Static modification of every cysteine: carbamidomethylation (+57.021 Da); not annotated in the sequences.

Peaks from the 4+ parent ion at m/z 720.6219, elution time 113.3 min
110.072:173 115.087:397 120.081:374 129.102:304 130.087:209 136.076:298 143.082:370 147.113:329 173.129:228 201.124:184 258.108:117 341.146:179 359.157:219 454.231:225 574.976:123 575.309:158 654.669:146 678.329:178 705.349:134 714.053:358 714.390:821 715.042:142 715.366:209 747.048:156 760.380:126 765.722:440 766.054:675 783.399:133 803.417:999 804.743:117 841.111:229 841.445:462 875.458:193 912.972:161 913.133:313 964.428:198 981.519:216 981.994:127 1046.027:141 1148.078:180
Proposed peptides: {"AADTIIGFEHGTAVERGTHEELLERK": "90%"}
Modifications: none
Elemental formula: C124H199N37O42
Calculated mass: 2878.4573 Da
Explained intensity: 66%
Backbone bonds with an ion: 9 of 25
From protein: Bile salt export pump (ABCB11, O95342)
Protein positions: 622-647
Species: Homo sapiens
Precursor neutral mass: 2878.458 Da
Assignments: Imm-H = 110.072, a2 = 115.087, Imm-F = 120.081, y1-H2O = 129.102, y1-NH3 = 130.087, b2 = 143.082, y1 = 147.113, b3 = 258.108, b4-H2O = 341.146, b4 = 359.157, b5-H2O = 454.231, y17^3 = 654.669, y20^3 = 765.722, y20^3 13C = 766.054, y21^3 = 803.417, y22^3 = 841.111, y22^3 13C = 841.445, y15-H2O^2 = 875.458, y16^2 = 912.972, y24^3 = 913.133, y17^2 = 981.519, y18^2 = 1046.027, y20^2 = 1148.078

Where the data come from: The origin of the sample is Homo sapiens. Recorded for this sample: method: Q Exactive, LC-MS/MS. Proteolytic enzyme: trypsin. Precursor fragmentation: HCD.